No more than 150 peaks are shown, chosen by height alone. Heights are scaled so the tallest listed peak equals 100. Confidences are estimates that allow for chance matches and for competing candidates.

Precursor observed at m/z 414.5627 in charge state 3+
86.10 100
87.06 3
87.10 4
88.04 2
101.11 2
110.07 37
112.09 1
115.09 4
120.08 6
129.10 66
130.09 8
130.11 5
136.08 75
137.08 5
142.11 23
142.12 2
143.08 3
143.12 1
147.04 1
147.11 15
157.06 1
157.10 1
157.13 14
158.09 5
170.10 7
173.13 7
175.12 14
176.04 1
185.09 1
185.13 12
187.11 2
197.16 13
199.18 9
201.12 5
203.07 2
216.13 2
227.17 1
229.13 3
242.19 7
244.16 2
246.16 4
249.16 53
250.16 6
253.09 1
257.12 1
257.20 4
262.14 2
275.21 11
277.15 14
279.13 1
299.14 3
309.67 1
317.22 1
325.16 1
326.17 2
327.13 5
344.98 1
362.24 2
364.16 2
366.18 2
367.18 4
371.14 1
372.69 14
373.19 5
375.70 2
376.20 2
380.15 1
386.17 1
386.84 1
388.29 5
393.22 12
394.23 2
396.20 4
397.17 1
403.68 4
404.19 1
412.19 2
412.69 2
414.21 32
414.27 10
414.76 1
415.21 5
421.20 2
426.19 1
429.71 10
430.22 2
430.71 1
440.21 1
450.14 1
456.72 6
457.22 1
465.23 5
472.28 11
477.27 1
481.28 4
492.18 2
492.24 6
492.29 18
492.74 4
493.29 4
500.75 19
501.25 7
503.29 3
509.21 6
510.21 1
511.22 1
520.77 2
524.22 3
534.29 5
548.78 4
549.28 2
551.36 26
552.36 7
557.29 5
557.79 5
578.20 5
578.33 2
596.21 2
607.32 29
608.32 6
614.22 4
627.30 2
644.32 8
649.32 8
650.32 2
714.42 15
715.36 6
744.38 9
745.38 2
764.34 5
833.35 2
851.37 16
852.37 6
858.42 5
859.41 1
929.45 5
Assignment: KIAANHDVFAR
Certainty: 99%
Also possible: none
Elemental formula: C55H88N18O15
Calculated mass: 1240.6677 Da
Mass error: -1.1 ppm
Bonds covered: 10 of 10
Protein's organism: Saccharomyces cerevisiae
Neutral mass: 1240.666 Da
Matched peaks:
  86.10 imm. L/I
  87.06 imm. N
  87.10 imm. L/I isotope
  88.04 imm. D
  101.11 a1
  110.07 imm. H
  112.09 imm. R-NH3
  120.08 imm. F
  158.09 y1-NH3
  175.12 y1
  229.13 y2-NH3
  242.19 b2
  246.16 y2
  257.12 int. AAN
  309.67 b6-NH3 2+
  367.18 b7-NH3 2+
  372.69 y6 2+
  373.19 y6 2+ isotope
  375.70 b7 2+
  376.20 b7 2+ isotope
  393.22 y3
  394.23 y3 isotope
  421.20 y7-NH3 2+
  429.71 y7 2+
  430.22 y7 2+ isotope
  430.71 y7 2+ 2nd isotope
  456.72 y8-NH3 2+
  457.22 y8-NH3 2+ isotope
  465.23 y8 2+
  481.28 b5-NH3
  492.24 y9-NH3 2+
  492.29 y4
  492.74 y9-NH3 2+ isotope
  493.29 y4 isotope
  500.75 y9 2+
  501.25 y9 2+ isotope
  534.29 b10 2+
  548.78 y10-NH3 2+
  549.28 y10-NH3 2+ isotope
  557.29 y10 2+
  557.79 y10 2+ isotope
  607.32 y5
  608.32 y5 isotope
  744.38 y6
  745.38 y6 isotope
  858.42 y7
  929.45 y8

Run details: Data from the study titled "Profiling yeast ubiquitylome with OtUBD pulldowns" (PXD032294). The sample analysed here came from Saccharomyces cerevisiae. Protein cleavage by trypsin. Mass spectrometer: Q Exactive.